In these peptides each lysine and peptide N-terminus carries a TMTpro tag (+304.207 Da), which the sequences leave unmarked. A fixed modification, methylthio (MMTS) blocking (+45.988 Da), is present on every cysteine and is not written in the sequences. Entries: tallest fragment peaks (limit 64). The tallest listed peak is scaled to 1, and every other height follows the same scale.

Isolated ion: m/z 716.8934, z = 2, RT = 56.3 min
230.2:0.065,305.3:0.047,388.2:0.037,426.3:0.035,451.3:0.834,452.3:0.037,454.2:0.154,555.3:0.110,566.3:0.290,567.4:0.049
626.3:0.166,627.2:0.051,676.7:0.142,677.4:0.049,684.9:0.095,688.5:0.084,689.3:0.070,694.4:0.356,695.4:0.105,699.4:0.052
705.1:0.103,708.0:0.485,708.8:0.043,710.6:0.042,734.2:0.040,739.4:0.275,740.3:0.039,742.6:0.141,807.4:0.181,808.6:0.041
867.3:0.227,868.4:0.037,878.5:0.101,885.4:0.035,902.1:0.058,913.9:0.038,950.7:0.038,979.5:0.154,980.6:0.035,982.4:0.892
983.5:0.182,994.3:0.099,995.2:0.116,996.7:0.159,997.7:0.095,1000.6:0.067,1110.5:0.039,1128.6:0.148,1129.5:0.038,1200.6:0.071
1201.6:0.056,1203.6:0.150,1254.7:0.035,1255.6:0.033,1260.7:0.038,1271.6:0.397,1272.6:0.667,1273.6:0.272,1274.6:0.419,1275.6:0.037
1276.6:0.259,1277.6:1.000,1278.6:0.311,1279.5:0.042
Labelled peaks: y1 451.3, y2 566.3, y3 694.4, y4 807.4, y5 878.5, y6 979.5, b1 454.2, b2 555.3, b3 626.3, b4 739.4, b5 867.3, b6 982.4, y3-NH3 677.4, a1 426.3, precursor-H2O^2 708.0, y1 13C 452.3, y2 13C 567.4, b3 13C 627.2, y3 13C 695.4, b4 13C 740.3, y4 13C 808.6, b5 13C 868.4, y6 13C 980.6, b6 13C 983.5
Best hit: CTALQDK
Confidence: firm
Molecular formula: C48[13C]14H107N11[15N]4O18S2 | Monoisotopic mass: 1431.7711 Da | Precursor error: +0.8 ppm | Intensity explained: 46% | Bond coverage: 6 of 6 | Protein's organism: Homo sapiens

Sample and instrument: Species of origin: Homo sapiens. Streptavidin pull-down of biotinylated proteins, on-bead LysC/trypsin digestion, TMTpro 16-plex labelling, high-pH reversed-phase fractionation into 5 fractions; nanoLC C18 on Orbitrap Fusion Lumos, SPS-MS3 reporter quantitation. Conditions of this sample: strain: neuroblastoma cell line expressing inducible ALK-BirA*; material: cells; extract: streptavidin pull-down of biotinylated proteins. The protease used was trypsin. How were the spectra acquired? On Orbitrap Fusion Lumos, using CID. Expect fragment mass errors of up to 0.5 m/z.